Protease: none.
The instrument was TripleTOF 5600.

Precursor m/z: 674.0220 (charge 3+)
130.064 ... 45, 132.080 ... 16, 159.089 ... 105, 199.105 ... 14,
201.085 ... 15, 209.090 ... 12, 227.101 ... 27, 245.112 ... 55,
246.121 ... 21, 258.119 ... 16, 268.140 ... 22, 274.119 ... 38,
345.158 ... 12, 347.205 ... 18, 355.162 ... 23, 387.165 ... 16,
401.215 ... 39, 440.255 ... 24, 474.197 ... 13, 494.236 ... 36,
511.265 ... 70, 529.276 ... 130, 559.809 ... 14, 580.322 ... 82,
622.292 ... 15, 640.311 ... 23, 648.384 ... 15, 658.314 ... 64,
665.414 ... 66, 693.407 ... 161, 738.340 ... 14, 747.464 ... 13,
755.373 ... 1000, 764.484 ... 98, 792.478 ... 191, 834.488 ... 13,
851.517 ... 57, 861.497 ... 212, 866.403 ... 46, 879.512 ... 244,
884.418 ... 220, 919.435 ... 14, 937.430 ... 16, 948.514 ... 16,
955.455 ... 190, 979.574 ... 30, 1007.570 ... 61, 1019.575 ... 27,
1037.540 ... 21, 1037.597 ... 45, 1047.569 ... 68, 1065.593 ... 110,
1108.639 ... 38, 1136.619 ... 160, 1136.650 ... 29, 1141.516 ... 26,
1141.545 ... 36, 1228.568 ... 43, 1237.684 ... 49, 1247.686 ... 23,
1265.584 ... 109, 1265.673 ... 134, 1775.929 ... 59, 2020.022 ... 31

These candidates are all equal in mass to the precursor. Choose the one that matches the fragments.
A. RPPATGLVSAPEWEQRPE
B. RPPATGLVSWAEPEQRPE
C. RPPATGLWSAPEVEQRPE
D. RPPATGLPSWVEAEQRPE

Answer: B, RPPATGLVSWAEPEQRPE. Counting the matched b and y ions gives 14 for A, 19 for B, 12 for C and 8 for D.

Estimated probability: 0.99
Assignments: y2 (245.11) | y3 (401.22) | y4 (529.28) | y5 (658.31) | y6 (755.37) | y7 (884.42) | y8 (955.46) | y9 (1141.52) | y10 (1228.57) | b6 (580.32) | b7 (693.41) | b7++ (347.21) | b8 (792.48) | b9 (879.51) | b9++ (440.26) | b10 (1065.59) | b11 (1136.62) | b12 (1265.67) | b16 (1775.93) | y2-H2O (227.10) | y4-H2O (511.27) | y5-H2O (640.31) | y6-NH3 (738.34) | y7-H2O (866.40) | y8-H2O (937.43) | b9-H2O (861.50) | b10-H2O (1047.57) | b11-H2O++ (559.81) | a7 (665.41) | a8 (764.48) | a9 (851.52) | a10 (1037.60) | a11 (1108.64) | a12 (1237.68) | precursor (2020.02) | internal AE (201.09) | internal SW-CO (246.12) | internal SW (274.12) | internal SWA (345.16) | internal PEQ (355.16) | internal WAE (387.17) | internal SWAE (474.20) | immonium W (159.09)